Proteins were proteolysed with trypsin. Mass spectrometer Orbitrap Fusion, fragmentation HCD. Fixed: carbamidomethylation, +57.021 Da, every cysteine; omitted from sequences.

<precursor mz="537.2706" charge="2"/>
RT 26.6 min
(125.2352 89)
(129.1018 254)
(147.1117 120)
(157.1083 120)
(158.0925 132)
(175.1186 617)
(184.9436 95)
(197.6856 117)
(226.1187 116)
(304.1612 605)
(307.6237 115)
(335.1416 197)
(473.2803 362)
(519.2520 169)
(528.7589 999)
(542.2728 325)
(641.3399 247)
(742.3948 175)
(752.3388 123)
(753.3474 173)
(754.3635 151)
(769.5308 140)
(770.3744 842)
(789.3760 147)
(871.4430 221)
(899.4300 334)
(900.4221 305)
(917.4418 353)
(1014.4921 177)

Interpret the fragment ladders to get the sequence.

The uncharged mass of the precursor at m/z 537.2706 (2+) is 1072.527 Da.

Stepping through the y ions from the C-terminus, beginning from water plus a proton (19.018):
y1 175.1186: +156.1008 = R
y2 304.1612: +129.0426 = E
y? 789.3760: +485.2148 = an unresolved gap
y? 917.4418: +128.0658 = Q
Last y ion to MH+: 156.09 = R

b ladder (N-terminus first), start = proton (1.007):
b? 542.2728: +541.2655 = an unresolved gap
b? 641.3399: +99.0671 = V
b? 770.3744: +129.0345 = E
b? 899.4300: +129.0556 = E
Delta mass, final b ion to full peptide (MH+ minus water): 156.09 = R

From b 542.2728, y 789.3760 and the neutral mass: 257.11 = a gap (could be A + W, or E + Q, in either order)

Sequence with mass gaps: RQ(257.11 Da)VEER.

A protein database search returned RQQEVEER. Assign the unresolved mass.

QE accounts for the 257.11 gap (calc. 257.101).
Calculated mass 1072.526 Da; observed 1072.527 Da.

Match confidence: 0.99
Peak annotations:
y1 +R	175.1186
y2 +E	304.1612
y6	789.3760
y7 +Q	917.4418
b4	542.2728
b5 +V	641.3399
b6 +E	770.3744
b7 +E	899.4300
y1-H2O	157.1083
y1-NH3	158.0925
y7-NH3	900.4221
b6-NH3	753.3474
p-NH3++	528.7589